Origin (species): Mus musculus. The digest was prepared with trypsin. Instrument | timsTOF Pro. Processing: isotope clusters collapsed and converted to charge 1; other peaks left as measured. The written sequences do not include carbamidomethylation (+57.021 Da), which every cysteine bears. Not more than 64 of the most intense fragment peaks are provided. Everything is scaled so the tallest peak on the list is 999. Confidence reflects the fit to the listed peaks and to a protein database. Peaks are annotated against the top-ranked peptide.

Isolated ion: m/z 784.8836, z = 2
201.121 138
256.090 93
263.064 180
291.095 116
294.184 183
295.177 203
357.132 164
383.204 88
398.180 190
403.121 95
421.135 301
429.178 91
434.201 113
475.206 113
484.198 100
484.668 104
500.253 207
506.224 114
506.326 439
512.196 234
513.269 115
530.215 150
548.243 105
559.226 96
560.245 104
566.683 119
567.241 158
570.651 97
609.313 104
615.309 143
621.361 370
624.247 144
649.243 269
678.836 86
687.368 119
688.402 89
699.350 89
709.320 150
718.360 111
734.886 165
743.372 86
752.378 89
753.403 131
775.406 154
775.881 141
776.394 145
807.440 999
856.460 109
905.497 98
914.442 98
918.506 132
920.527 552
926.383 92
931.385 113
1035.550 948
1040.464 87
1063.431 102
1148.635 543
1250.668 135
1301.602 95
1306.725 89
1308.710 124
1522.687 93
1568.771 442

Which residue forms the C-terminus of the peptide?
Lysine, K.

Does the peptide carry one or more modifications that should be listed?
Yes, this peptide has oxidation on M1.

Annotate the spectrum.
294.184 → y2
506.326 → y4
621.361 → y5
807.440 → y6
920.527 → y7
1035.550 → y8
1148.635 → y9
1306.725 → y11
421.135 → b4
649.243 → b6
1063.431 → b9
403.121 → b4-H2O
775.881 → precursor-H2O²⁺
1568.771 → precursor

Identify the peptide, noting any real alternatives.
M[Oxidation]DGTLDIWDLVFK [secure, 99%]

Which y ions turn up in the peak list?
y2, y4, y5, y6, y7, y8, y9 and y11.

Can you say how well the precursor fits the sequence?
Since the calculated m/z is 784.8869, the error works out to -4.2 ppm.